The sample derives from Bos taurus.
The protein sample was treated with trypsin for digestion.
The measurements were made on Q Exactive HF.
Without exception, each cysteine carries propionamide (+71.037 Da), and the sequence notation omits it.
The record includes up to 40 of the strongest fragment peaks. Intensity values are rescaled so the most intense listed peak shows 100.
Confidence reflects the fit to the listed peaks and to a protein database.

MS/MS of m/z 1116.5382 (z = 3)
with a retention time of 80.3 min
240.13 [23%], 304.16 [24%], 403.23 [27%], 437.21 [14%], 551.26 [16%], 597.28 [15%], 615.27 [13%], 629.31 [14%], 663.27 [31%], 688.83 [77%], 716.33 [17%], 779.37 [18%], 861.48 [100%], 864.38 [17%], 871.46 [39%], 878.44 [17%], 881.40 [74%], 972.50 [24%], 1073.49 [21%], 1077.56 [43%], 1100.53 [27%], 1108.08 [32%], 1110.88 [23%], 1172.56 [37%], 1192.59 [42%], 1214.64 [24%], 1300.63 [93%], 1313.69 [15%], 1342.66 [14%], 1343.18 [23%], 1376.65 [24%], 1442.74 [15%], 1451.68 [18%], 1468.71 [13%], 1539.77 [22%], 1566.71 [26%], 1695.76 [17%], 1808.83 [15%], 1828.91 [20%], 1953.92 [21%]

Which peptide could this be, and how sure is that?
1. TVCIYGHLDVQPAALEDGW[Oxidation]DSEPFTLVER (0.85)
2. another sequence or form (0.15)

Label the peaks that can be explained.
304.16 y2+ +ER
403.23 y3+ +V
861.48 y7+
1077.56 y9+ +SE
1192.59 y10+ +D
1451.68 y12+ +GW[Oxidation]
1566.71 y13+ +D
1695.76 y14+ +E
1808.83 y15+ +L
1073.49 b9+
1172.56 b10+ +V
1300.63 b11+ +Q
1468.71 b13+ +PA
1539.77 b14+ +A
1953.92 b18+
972.50 y8-H2O+
1376.65 y11-H2O+
688.83 y11-H2O++
1110.88 p-NH3+++
240.13 PAA internal
597.28 PAALED internal

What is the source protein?
Cytosolic non-specific dipeptidase (CNDP2, Q3ZC84), residues 93 to 121.

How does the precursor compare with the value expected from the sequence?
Computed m/z 1116.5345, giving +3.3 ppm error.

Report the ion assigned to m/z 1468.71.
m/z: 1468.71 | Ion: b13+ | Description: the first 13 residues (TVCIYGHLDVQPA), charge 1+